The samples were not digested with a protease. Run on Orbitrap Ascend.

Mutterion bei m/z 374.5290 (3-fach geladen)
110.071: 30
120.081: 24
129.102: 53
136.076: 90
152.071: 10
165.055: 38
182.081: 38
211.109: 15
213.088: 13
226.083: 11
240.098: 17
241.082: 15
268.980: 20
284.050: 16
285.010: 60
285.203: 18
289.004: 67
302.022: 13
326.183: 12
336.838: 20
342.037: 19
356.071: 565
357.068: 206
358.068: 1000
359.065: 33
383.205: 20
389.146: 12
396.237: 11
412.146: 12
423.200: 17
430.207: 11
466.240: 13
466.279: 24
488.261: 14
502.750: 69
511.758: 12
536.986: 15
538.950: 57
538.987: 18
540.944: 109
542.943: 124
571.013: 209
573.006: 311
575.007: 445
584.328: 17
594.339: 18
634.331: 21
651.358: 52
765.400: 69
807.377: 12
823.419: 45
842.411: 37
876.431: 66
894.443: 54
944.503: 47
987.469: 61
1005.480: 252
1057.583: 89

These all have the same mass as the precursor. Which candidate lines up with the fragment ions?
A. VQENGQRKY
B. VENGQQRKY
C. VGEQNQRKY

Answer: A, VQENGQRKY. Tally of matched b and y ions: 9 for A, 4 for B and 4 for C.

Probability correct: 99%
Fragment ions:
136.076,imm(Y)
182.081,y1
211.109,b2-NH3
326.183,y5 2+
383.205,y6 2+
466.279,y3
502.750,y8-H2O 2+
511.758,y8 2+
594.339,y4
634.331,y5-NH3
651.358,y5
765.400,y6
876.431,y7-H2O
894.443,y7
1005.480,y8-NH3